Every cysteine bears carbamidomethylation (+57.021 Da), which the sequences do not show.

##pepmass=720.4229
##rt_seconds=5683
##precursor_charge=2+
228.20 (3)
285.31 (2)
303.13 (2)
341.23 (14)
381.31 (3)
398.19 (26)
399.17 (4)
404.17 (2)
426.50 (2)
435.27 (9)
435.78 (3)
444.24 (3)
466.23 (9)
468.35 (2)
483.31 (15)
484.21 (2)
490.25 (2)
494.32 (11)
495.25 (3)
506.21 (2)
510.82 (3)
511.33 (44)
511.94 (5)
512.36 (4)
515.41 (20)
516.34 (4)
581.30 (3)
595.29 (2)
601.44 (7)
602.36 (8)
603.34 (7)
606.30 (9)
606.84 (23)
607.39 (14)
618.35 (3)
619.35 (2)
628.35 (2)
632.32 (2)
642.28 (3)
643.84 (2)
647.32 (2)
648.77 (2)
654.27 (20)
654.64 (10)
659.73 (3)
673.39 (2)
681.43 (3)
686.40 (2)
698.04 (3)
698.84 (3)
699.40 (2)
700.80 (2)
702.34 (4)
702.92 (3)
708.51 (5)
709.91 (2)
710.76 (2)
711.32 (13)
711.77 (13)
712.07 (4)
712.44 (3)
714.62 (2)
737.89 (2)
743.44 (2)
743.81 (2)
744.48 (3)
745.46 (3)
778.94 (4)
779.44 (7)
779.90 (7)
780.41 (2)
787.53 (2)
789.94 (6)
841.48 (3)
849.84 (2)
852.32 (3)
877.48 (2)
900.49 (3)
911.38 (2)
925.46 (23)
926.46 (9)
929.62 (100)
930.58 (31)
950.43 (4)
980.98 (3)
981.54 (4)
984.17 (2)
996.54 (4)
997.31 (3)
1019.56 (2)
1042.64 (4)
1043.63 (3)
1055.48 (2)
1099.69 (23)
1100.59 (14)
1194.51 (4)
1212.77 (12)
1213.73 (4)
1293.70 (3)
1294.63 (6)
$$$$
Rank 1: NIIGIPLTQTELK
Confidence in the match: very strong
Competing matches: none
Mods: none
Chemical formula: C65H114N16O20
Matched intensity: 53%
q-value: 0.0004
Source protein: LOV domain-containing protein (AB1Y20_009768, A0AB34K2J2)
Measured neutral mass: 1438.831 Da
Peaks accounted for:
490.25  y4+
618.35  y5+
929.62  y8+
1042.64  y9+
1099.69  y10+
1212.77  y11+
606.84  y11++
228.20  b2+
341.23  b3+
398.19  b4+
511.33  b5+
1293.70  b12+
601.44  y5-NH3+
654.64  y12-H2O++
381.31  b4-NH3+
494.32  b5-NH3+
483.31  a5+
711.77  p-H2O++
399.17  b4+ isotope
495.25  b5-NH3+ isotope
930.58  y8+ isotope
1043.63  y9+ isotope
1100.59  y10+ isotope
1213.73  y11+ isotope

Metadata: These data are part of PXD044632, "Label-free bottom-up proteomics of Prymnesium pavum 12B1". Sample: Prymnesium parvum. Sample details: strain: 12B1; material: lyophilized cell pellet; extract: tryptic peptides (urea/SDS lysate). The proteins had been digested by trypsin. Spectra were acquired by CID fragmentation; the instrument was Orbitrap Fusion. Expect fragment mass errors of up to 0.5 m/z.